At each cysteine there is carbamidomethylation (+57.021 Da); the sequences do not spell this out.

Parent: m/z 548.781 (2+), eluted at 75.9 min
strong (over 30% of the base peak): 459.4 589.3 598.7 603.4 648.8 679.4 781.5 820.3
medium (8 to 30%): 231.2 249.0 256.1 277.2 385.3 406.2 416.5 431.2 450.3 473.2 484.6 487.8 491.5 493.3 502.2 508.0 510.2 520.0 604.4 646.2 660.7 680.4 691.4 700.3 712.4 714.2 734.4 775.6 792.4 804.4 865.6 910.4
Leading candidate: YLESLQDTK, probability 99%
Matched intensity: 28%; Bond coverage: 5 of 8; Protein: Apolipoprotein B-100 (APOB, P04114); Protein positions: 2480-2488; Protein's organism: Homo sapiens; Measured neutral mass: 1095.547 Da; Order taken from the database: Y1-L2, D7-K9
Matched peaks: y2-NH3 231.2; a2 249.0; b2 277.2; b3 406.2; y4-H2O 473.2; y4 491.5; b4 493.3; y6 691.4; b6 734.4; y7 820.3

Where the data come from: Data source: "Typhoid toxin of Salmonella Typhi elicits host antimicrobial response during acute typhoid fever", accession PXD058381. Origin (species): Homo sapiens. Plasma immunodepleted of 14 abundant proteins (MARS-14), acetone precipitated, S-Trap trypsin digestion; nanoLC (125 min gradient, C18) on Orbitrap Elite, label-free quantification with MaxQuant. The sample: material: blood plasma, immunodepleted of 14 abundant proteins. The digesting enzyme was trypsin. For these measurements the instrument was LTQ Orbitrap Elite and fragmentation was done by CID. Fragment tolerance: 0.5 m/z.